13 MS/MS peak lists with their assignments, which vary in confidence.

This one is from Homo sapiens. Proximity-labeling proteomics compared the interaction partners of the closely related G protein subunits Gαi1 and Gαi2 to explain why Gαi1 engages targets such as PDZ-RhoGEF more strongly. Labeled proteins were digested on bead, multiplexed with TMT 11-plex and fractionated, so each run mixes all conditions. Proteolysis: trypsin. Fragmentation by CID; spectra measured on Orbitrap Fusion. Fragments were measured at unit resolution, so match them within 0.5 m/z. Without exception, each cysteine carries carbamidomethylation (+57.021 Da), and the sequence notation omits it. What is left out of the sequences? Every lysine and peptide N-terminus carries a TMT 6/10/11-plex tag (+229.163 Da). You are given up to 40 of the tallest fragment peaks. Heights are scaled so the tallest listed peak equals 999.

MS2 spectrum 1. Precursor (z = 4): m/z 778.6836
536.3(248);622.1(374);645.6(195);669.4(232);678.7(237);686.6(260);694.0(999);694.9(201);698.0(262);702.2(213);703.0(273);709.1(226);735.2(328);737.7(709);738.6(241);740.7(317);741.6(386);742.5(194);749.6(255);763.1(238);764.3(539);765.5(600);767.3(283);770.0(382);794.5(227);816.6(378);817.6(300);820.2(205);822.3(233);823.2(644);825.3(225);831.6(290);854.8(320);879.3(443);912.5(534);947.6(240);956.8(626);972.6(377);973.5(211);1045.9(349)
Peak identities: y11^2 = 694.0, y15^2 = 879.3, b8 = 912.5, b14^2 = 735.2, b16^2 = 820.2, y10^2 or b5 = 645.6
Call: AIGSSPLGSGEGLLGLSPGPN[Deamidated]GHSHLLK
Est. probability: 35%

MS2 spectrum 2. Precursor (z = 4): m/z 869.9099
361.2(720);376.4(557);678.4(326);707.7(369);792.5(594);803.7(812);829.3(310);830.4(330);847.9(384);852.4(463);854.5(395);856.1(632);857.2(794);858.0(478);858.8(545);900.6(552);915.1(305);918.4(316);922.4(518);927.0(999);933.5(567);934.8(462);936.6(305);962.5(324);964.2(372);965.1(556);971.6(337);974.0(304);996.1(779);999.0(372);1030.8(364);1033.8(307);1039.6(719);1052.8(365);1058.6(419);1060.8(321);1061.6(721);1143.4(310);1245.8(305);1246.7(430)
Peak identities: y3 = 361.2, b14^2 = 900.6, y14^2 or b6 = 803.7
Call: AGQSTEEEMYNNESAGPAFEEFLQLLGER via the M+1 peak
Est. probability: 55%

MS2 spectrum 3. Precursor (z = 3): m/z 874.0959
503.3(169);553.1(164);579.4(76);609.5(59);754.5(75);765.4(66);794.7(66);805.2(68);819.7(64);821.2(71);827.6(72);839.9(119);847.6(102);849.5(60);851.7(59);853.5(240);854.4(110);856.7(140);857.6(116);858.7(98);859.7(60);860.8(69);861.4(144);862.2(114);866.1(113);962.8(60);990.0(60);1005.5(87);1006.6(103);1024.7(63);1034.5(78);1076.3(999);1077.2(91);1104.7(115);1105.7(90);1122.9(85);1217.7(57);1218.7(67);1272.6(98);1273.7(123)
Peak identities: y6 = 754.5, y7 = 853.5, y10^2 = 579.4, y11 = 1272.6, b7 = 1005.5, b7^2 = 503.3, b8 = 1104.7, b8^2 = 553.1, b9 = 1217.7, y7 13C = 854.4
Call: QSPNSYVVIMN[Deamidated]GSCVEVDVHR
Est. probability: 80%

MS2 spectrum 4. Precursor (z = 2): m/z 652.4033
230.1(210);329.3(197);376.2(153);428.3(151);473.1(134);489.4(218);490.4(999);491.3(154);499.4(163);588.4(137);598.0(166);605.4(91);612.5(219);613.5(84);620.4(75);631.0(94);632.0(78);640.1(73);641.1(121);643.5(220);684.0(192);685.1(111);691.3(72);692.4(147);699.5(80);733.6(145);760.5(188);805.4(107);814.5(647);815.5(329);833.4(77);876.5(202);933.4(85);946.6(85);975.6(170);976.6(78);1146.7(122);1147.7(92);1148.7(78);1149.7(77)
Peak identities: y1 = 376.2, y2 = 490.4, y3 = 605.4, y4 = 692.4, y5 = 805.4, y6 = 876.5, y7 = 975.6, b1 = 329.3, b2 = 428.3, b3 = 499.4, b4 = 612.5, b5 = 699.5, b6 = 814.5, y3-NH3 = 588.4, precursor-H2O^2 = 643.5, y2 13C = 491.3, b4 13C = 613.5, b6 13C = 815.5, y7 13C = 976.6
Call: VVALSN[Deamidated]NK
Est. probability: 95%
Backbone bonds with an ion: 7 of 7

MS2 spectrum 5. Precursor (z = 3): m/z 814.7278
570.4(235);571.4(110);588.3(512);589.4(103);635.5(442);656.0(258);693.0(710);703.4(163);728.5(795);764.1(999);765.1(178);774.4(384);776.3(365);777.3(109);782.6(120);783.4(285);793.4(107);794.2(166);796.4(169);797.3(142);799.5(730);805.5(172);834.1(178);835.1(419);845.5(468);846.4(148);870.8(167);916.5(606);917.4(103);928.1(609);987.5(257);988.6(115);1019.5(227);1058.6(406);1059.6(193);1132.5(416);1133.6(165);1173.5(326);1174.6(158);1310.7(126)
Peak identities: y6 = 588.3, y7 = 703.4, y8 = 774.4, y9 = 845.5, y10 = 916.5, y11 = 987.5, y12 = 1058.6, y13 = 1173.5, y14 = 1310.7, y14^2 = 656.0, y17^2 = 805.5, y18^2 = 834.1, b5 = 776.3, b8 = 1019.5, b9 = 1132.5, b10^2 = 635.5, b11^2 = 693.0, b12^2 = 728.5, b13^2 = 764.1, b14^2 = 799.5, b15^2 = 835.1, b16^2 = 870.8, b17^2 = 928.1, y6-H2O = 570.4, y17-H2O^2 = 796.4, y6-H2O 13C = 571.4, y6 13C = 589.4, b5 13C = 777.3, y9 13C = 846.4, y10 13C = 917.4, y11 13C = 988.6, y12 13C = 1059.6, b9 13C = 1133.6, y13 13C = 1174.6
Call: SEQSN[Deamidated]GSVLHDAAAAADSPAGTR
Est. probability: 90%
Backbone bonds with an ion: 12 of 22

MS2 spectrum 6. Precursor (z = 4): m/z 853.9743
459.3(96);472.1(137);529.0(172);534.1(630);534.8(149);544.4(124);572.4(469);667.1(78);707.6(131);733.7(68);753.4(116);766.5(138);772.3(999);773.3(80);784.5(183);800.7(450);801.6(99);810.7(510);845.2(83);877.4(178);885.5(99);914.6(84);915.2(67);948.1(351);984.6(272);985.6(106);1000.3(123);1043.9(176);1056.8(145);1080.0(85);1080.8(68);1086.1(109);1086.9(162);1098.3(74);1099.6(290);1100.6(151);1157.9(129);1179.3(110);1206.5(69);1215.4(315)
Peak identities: y2 = 733.7, y5 = 1056.8, y5^2 = 529.0, y8^2 = 800.7, y10^2 = 914.6, y12^2 = 1000.3, y12^3 = 667.1, y13^2 = 1043.9, y15^3 = 753.4, y16^2 = 1157.9, y17^2 = 1215.4, y17^3 = 810.7, y19^3 = 877.4, y21^3 = 948.1, b2 = 459.3, b3 = 572.4, b5 = 784.5, b6 = 885.5, b7 = 984.6, b8 = 1099.6, b19^2 = 1179.3, y17-H2O^2 = 1206.5, b5-H2O = 766.5, a3 = 544.4, y16^3 or y7^2 = 772.3, b7 13C = 985.6
Call: TQIPDTVN[Deamidated]GGNSGNLDGEKPPEKK
Est. probability: 90%
Backbone bonds with an ion: 13 of 23

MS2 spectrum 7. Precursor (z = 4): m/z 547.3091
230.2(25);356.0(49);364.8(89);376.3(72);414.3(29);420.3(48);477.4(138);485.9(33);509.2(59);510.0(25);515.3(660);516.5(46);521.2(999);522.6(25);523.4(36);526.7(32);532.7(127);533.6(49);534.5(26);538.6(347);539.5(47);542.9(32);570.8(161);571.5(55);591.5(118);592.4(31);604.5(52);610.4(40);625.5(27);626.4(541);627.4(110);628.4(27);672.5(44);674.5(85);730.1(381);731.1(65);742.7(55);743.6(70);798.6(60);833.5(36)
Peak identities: y1 = 376.3, y2 = 477.4, y3 = 591.5, y4^2 = 364.8, y9^2 = 674.5, y11^3 = 521.2, b2 = 414.3, b4 = 626.4, b10^2 = 672.5, b11^2 = 730.1, b12^2 = 798.6, b12^3 = 532.7, b13^3 = 570.8, y3 13C = 592.4, b4 13C = 627.4
Call: IAPN[Deamidated]GRPFFIDHNTK
Est. probability: 95%
Backbone bonds with an ion: 8 of 14

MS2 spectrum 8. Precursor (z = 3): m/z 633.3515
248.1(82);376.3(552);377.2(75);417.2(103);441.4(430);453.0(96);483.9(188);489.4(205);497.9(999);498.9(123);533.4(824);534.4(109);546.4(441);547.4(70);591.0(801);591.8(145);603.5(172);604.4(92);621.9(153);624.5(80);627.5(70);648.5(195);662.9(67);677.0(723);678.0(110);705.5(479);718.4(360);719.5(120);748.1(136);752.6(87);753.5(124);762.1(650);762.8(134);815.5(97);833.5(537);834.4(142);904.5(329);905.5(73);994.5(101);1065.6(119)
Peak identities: y1 = 376.3, y2 = 489.4, y3 = 546.4, y4 = 603.5, y5 = 718.4, y6 = 833.5, y6^2 = 417.2, y7 = 904.5, y7^2 = 453.0, b6^2 = 441.4, b7 = 994.5, b7^2 = 497.9, b8 = 1065.6, b8^2 = 533.4, b9^2 = 591.0, b10^2 = 648.5, b11^2 = 677.0, b12^2 = 705.5, b13^2 = 762.1, y6-H2O = 815.5, y10-H2O^2 = 621.9, precursor-H2O^3 = 627.5, y1 13C = 377.2, y3 13C = 547.4, y5 13C = 719.5, y6 13C = 834.4, y7 13C = 905.5
Call: HTLGENIADN[Deamidated]GGLK
Est. probability: 99%
Backbone bonds with an ion: 8 of 13

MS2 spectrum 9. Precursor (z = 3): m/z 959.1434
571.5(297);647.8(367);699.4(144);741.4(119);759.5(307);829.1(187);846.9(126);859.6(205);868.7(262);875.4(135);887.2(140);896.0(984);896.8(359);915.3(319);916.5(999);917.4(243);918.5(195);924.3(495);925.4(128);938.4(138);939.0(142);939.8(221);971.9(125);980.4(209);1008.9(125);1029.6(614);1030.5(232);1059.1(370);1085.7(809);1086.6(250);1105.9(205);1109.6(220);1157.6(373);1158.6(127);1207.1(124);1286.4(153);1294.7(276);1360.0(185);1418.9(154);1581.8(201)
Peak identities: y3 = 699.4, y5 = 916.5, y6 = 1029.6, y7 = 1157.6, y8 = 1294.7, y8^2 = 647.8, y12^2 = 896.0, y15^2 = 1059.1, y16^2 = 1109.6, b3 = 571.5, b5 = 759.5, b8 = 1085.7, b11 = 1418.9, b12 = 1581.8, b14^2 = 924.3, b15^2 = 980.4, b16^2 = 1008.9, b14-H2O^2 = 915.3, y5 13C = 917.4, y6 13C = 1030.5, b8 13C = 1086.6, y7 13C = 1158.6
Call: VLESTPNN[Deamidated]GYLYHQIGCCYK
Est. probability: 95%
Alternative assignments: VLESTPN[Deamidated]NGYLYHQIGCCYK - 5%
Backbone bonds with an ion: 11 of 19

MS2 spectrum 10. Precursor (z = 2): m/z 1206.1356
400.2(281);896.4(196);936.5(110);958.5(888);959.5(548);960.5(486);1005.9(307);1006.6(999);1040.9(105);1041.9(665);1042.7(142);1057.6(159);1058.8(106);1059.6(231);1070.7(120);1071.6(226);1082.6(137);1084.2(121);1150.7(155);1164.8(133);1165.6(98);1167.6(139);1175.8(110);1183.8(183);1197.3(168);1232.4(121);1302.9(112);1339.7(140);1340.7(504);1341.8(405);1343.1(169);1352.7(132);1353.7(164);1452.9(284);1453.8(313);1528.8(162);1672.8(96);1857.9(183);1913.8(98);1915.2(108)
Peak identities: y10 = 958.5, y11 = 1057.6, y14 = 1339.7, y22^2 = 1005.9, y23^2 = 1040.9, b2 = 400.2, b10 = 1070.7, b11 = 1167.6, b13 = 1352.7, y10 13C = 959.5, y11 13C = 1058.8
Call: VAPGPSSGSTPGQVPGSSALSSPR via the M+2 peak
Est. probability: 55%
Alternative assignments: VAPGPSSGSTPGQ[Deamidated]VPGSSALSSPR via the M+1 peak - 30%

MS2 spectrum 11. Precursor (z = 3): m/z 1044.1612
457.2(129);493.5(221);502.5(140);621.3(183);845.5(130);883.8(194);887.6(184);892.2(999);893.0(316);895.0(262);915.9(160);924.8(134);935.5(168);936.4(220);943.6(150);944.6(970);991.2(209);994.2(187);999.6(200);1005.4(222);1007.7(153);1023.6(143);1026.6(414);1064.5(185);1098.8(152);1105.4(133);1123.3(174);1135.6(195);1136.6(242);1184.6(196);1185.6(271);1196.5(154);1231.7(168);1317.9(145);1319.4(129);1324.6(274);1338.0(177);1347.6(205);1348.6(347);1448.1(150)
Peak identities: y6^2 = 502.5, y13^2 = 892.2, b2 = 457.2, b6 = 935.5, b7 = 1064.5, b8 = 1135.6, b10 = 1347.6, b19^2 = 1185.6
Call: QVFESDEAPDGNSYQDDQDDLKR via the M+1 peak
Est. probability: 85%
Backbone bonds with an ion: 7 of 22

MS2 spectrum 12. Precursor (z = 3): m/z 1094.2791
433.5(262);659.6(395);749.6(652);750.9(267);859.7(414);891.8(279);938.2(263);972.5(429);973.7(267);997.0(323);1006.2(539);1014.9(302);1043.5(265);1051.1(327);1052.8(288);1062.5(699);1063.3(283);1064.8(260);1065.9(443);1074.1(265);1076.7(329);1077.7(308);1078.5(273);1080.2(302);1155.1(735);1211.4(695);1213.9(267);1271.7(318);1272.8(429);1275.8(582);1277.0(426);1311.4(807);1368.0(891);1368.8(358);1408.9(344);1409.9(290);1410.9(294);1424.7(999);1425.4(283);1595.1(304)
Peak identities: y2 = 433.5, y4 = 659.6, y6 = 859.7, y7 = 972.5, y10 = 1271.7, y11 = 1408.9, y14^2 = 891.8, b15^2 = 1062.5, b17^2 = 1155.1, b18^2 = 1211.4, b19^2 = 1275.8, b20^2 = 1311.4, b21^2 = 1368.0, b22^2 = 1424.7, y7 13C = 973.7, y11 13C = 1409.9
Call: N[Deamidated]YLVQTEEQYIFIHDALLEAILGK via the M+1 peak
Est. probability: 55%
Alternative assignments: NYLVQ[Deamidated]TEEQYIFIHDALLEAILGK via the M+1 peak - 15%; NYLVQTEEQ[Deamidated]YIFIHDALLEAILGK via the M+1 peak - 5%

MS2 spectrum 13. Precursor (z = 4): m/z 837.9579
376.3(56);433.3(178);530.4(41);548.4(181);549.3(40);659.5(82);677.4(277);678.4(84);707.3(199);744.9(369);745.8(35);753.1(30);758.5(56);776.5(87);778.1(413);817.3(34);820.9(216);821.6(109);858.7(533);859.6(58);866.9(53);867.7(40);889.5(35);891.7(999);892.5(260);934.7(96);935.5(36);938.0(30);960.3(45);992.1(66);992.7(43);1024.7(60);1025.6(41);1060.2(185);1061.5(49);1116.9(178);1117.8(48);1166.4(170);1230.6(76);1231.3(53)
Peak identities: y1 = 376.3, y2 = 433.3, y3 = 548.4, y4 = 677.4, y5 = 776.5, y6 = 889.5, y14^2 = 858.7, y17^3 = 778.1, b10^2 = 753.1, b12^2 = 866.9, b14^2 = 960.3, b15^2 = 1024.7, b16^2 = 1060.2, b17^2 = 1116.9, y3-H2O = 530.4, y4-H2O = 659.5, y5-H2O = 758.5, y17^2 or b18^2 = 1166.4, y3 13C = 549.3, y4 13C = 678.4
Call: SGFEPASLKEEVGEEAIVELVEN[Deamidated]GK
Est. probability: 99%
Backbone bonds with an ion: 14 of 24